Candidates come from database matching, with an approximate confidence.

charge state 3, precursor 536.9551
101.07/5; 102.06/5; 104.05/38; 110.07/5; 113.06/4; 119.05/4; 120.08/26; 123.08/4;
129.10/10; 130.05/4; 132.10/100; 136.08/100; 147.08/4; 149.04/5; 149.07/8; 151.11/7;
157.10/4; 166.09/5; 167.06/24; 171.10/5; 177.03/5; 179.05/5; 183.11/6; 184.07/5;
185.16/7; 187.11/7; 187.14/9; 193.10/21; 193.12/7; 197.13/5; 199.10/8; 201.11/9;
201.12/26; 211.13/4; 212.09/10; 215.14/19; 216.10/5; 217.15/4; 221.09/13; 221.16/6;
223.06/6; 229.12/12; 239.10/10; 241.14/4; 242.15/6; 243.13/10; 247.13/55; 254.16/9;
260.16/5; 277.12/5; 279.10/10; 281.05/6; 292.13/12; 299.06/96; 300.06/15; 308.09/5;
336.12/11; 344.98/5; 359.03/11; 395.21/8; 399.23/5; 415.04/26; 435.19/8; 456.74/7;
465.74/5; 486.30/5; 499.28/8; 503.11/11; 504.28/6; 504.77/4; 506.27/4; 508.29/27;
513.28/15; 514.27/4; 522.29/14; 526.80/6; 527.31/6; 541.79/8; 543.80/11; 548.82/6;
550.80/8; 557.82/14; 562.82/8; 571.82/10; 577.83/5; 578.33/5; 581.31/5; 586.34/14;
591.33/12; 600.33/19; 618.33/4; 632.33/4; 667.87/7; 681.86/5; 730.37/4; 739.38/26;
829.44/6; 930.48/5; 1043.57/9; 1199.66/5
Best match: ELRKGMNTLVGYDL (confidence 0.99)
Precursor error: +5.8 ppm
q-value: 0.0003
From protein: Cytochrome c oxidase subunit 5A, mitochondrial (Cox5a, P12787)
Residues: 65-78
Observed mass: 1607.843 Da
Order not fixed by the main ion series: E1-L2, K4-N7
Identified fragments: 136.08 is immonium Y; 132.10 is y1; 247.13 is y2; 104.05 is immonium M; 739.38 is b13++; 193.10 is internal-GY-CO; 600.33 is b11++; 215.14 is a2; 513.28 is b9-H2O++; 522.29 is b9++; 221.09 is internal-GY; 229.12 is y2-H2O; 591.33 is b11-H2O++; 336.12 is internal-GYD; 571.82 is b10++; 129.10 is internal-VG-CO; 279.10 is internal-YD; 243.13 is b2; 1043.57 is b9; 562.82 is b10-H2O++; 435.19 is internal-VGYD; 456.74 is b8-H2O++; 829.44 is b7; 465.74 is b8++; 681.86 is b12++; 102.06 is a1; 216.10 is internal-NT; 399.23 is b3; 930.48 is b8; 1199.66 is b11; 730.37 is b13-H2O++; 157.10 is internal-VG

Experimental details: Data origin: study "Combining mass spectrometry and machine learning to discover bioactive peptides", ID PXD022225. The sample originates from Mus musculus. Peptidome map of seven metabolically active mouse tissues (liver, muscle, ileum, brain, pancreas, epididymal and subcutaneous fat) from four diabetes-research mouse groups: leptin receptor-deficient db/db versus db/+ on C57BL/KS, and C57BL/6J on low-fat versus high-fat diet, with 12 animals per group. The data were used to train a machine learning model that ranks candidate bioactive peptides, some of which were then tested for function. Experimental condition: material: brain; strain: C57BL/KS; genotype: Lepr db/+; health: lean control; time: age 15 weeks. Was there a digestion step? No, the peptides were measured without protease treatment. Spectra were acquired by HCD fragmentation.